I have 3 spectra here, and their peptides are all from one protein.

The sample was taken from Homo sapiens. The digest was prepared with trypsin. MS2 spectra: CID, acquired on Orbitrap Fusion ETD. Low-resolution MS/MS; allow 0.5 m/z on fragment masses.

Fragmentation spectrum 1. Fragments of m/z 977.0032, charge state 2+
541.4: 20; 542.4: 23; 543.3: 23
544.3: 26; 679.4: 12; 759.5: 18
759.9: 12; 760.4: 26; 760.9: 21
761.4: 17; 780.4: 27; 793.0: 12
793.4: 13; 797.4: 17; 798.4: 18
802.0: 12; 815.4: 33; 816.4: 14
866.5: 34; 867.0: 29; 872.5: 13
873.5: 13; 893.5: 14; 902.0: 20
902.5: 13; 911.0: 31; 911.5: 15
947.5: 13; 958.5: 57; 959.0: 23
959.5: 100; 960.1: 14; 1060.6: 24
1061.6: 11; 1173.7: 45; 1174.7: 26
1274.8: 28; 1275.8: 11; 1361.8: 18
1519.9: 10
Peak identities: b7 at 1173.7; b8 at 1274.8; y8 at 780.4; b7 M+1 at 1174.7; b6 at 1060.6; b9 at 1361.8; y9 at 893.5; b5 at 947.5; y7 at 679.4; b6 M+1 at 1061.6; b8 M+1 at 1275.8; b11 at 1519.9
Candidate: [+304.2054]-INTQWLLTSGTTEAN
Posterior probability: 0.90

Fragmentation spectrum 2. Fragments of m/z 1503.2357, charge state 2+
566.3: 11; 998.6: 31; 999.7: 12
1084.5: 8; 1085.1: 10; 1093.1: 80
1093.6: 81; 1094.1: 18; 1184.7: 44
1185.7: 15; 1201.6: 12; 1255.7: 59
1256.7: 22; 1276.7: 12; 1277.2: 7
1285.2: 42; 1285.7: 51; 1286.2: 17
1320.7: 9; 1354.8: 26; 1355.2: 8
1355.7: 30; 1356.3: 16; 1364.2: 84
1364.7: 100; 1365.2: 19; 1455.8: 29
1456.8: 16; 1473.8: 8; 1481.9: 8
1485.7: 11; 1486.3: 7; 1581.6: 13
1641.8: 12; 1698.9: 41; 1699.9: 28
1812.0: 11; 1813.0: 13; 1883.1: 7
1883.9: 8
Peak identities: b15 at 1364.7; y23++ at 1364.2; y17++ at 1093.1; y7 at 1255.7; y6 at 1184.7; y21++ at 1285.2; y11 at 1698.9; y5 at 998.6; y9 at 1455.8; y11 M+1 at 1699.9; y8 at 1354.8; y7 M+1 at 1256.7; y9 M+1 at 1456.8; y6 M+1 at 1185.7; y12 M+1 at 1813.0; y5 M+1 at 999.7; y10 at 1641.8; y19++ at 1201.6; y12 at 1812.0; y4 at 566.3; y22++ at 1320.7; y23-H2O++ at 1355.2; y13 M+1 at 1883.9; y13 at 1883.1
Candidate: YDSAPATDGSGTALGWTVAWK[+304.2054]NNYR
Posterior probability: 0.99

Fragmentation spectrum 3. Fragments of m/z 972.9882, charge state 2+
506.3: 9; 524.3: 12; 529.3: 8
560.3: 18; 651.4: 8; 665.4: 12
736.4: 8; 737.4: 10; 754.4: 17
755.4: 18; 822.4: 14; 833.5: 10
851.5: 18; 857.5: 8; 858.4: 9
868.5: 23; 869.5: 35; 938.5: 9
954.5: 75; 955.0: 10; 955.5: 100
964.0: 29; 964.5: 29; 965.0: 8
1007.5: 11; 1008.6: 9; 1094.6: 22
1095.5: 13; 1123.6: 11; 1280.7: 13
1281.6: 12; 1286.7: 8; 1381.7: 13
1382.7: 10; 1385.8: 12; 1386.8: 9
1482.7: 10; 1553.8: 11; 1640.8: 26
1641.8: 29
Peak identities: precursor-H2O++ at 964.0; y11 at 1094.6; y6 at 560.3; b5 at 851.5; y8 at 822.4; y12 at 1280.7; y13 at 1381.7; y11 M+1 at 1095.5; b4 at 665.4; b10 at 1385.8; y12 M+1 at 1281.6; y15 at 1553.8; y10 at 1007.5; b8 at 1123.6; b5-H2O at 833.5; y14 at 1482.7; y13 M+1 at 1382.7; b6 at 938.5; b10 M+1 at 1386.8; b9 at 1286.7
Candidate: [+304.2054]-SATTWSGQYVGGAEAR
Posterior probability: 0.99

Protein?
Streptavidin (P22629, Streptomyces avidinii).

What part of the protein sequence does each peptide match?
YDSAPATDGSGTALGWTVAWKNNYR (84-108), SATTWSGQYVGGAEAR (112-127), INTQWLLTSGTTEAN (128-142).

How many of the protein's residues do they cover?
Of the 183 residues in the protein, the peptides cover 56, or 31%.